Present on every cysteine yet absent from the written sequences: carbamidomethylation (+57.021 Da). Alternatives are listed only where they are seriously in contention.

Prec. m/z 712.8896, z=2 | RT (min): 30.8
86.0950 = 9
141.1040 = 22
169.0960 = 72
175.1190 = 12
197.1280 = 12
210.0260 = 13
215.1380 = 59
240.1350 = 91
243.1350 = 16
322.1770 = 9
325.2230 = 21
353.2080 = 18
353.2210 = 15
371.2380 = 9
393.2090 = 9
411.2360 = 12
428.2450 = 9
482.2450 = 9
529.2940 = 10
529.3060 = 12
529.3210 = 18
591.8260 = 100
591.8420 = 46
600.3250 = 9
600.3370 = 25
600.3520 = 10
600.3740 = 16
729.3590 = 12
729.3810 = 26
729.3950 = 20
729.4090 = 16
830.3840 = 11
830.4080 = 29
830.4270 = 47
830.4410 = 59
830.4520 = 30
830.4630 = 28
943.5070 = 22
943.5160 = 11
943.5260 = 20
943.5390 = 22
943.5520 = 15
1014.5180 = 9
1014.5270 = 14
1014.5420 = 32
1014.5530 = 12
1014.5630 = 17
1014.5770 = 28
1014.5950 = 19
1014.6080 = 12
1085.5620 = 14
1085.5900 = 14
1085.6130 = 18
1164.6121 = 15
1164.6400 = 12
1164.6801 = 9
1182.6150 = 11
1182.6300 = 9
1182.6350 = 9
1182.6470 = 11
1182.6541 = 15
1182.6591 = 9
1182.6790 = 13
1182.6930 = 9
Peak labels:
175.1190,y1+ +R
371.2380,y3+ +PV
529.3060,y5+ +TG
600.3520,y6+ +A
729.3950,y7+ +E
830.4410,y8+ +T
943.5160,y9+ +L
1014.5530,y10+ +A
1085.5900,y11+ +A
1182.6470,y12+ +P
591.8260,y12++
243.1350,b2+ +EL
411.2360,y4-NH3+
1164.6400,y12-H2O+
322.1770,b3-H2O+
393.2090,b4-H2O+
215.1380,a2+
240.1350,int. PAA
86.0950,imm L/I
ID: ELPAALTEATGPVR [0.99]
Molecular formula: C62H105N17O21; Theoretical neutral mass: 1423.7671 Da; Backbone bonds with an ion: 10 of 13; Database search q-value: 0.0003; Measured neutral mass: 1423.765 Da; Order taken from the database: E1-L2, T10-G11, P12-V13

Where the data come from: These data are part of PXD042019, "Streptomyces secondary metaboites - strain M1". Species sampled: Streptomyces globisporus. Experimental condition: strain: M1 (rhizosphere isolate); material: mycelium (intracellular proteins); time: 3 days; extract: tryptic/Lys-C peptides of TCA-precipitated protein. Digestion: trypsin. The measurements were made on TripleTOF 5600.